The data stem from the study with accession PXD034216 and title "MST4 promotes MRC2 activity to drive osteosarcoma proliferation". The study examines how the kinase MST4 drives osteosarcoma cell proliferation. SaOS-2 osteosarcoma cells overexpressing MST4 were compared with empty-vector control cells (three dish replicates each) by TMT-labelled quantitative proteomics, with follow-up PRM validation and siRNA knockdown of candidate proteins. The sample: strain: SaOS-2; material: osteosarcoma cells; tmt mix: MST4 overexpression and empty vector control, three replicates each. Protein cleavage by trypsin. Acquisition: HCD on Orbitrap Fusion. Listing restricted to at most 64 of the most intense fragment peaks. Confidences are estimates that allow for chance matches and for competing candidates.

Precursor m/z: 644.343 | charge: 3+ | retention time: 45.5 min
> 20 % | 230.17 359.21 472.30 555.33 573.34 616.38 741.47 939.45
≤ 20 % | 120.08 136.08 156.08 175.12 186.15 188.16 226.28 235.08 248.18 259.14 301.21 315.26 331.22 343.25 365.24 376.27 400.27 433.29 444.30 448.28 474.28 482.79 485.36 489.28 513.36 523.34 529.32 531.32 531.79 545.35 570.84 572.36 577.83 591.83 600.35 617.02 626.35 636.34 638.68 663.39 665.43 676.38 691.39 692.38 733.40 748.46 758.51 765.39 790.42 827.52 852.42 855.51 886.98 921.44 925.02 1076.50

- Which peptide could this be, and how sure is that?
  [TMT6plex]-LGLLDNHSSEFNVTR
Estimated confidence: almost certain, 99%

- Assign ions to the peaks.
  y1: 175.12
y4: 489.28
y5: 636.34
y6: 765.39
y7: 852.42
y8: 939.45
y9: 1076.50
b1: 343.25
b2: 400.27
b3: 513.36
b5: 741.47
b6: 855.51
y2-NH3: 259.14
y8-H2O: 921.44
b8-NH3++: 531.79
a1: 315.26
a3: 485.36
parent-NH3+++: 638.68
Imm-F: 120.08
intact tag: 230.17

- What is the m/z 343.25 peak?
  The m/z 343.25 peak is b1, meaning the first residue (L), charge 1+.

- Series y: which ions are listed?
  y1, y4, y5, y6, y7, y8 and y9.